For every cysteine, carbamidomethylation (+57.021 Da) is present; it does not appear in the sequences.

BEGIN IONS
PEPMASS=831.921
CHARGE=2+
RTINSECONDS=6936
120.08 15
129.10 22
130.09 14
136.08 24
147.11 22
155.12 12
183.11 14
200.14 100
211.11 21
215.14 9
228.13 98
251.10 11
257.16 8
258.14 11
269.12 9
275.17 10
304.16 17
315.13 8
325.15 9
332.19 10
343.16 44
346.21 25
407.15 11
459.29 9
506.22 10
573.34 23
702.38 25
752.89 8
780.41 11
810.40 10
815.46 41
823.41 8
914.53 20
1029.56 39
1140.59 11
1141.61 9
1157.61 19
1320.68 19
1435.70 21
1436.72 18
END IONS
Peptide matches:
1) NLDYQDVLENLAQK	high
Modified residues: none
Formula: C72H115N19O26
Theoretical neutral mass: 1661.8261 Da
Share of listed intensity explained: 80%
Bond coverage: 12 of 13
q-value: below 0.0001
From protein: RNA-splicing ligase RtcB homolog (v1g198406, A7RKF6)
Protein positions: 442-455
Protein's organism: Nematostella vectensis
Residues the ladder does not order: N1-L2
Identified fragments: 147.11 = y1+ +K | 275.17 = y2+ +Q | 346.21 = y3+ +A | 459.29 = y4+ +L | 573.34 = y5+ +N | 702.38 = y6+ +E | 815.46 = y7+ +L | 914.53 = y8+ +V | 1029.56 = y9+ +D | 1157.61 = y10+ +Q | 1320.68 = y11+ +Y | 1435.70 = y12+ +D | 228.13 = b2+ +NL | 343.16 = b3+ +D | 506.22 = b4+ +Y | 129.10 = y1-H2O+ | 130.09 = y1-NH3+ | 257.16 = y2-H2O+ | 258.14 = y2-NH3+ | 1140.59 = y10-NH3+ | 211.11 = b2-NH3+ | 325.15 = b3-H2O+ | 200.14 = a2+ | 823.41 = precursor-NH3++ | 407.15 = int DYQ | 136.08 = imm(Y)

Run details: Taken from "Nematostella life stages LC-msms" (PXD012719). Sample species: Nematostella vectensis. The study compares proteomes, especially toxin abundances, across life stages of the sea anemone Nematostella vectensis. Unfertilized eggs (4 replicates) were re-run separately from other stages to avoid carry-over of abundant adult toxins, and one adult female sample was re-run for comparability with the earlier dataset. Proteolytic enzyme: trypsin. Spectra from Q Exactive, fragmentation method HCD.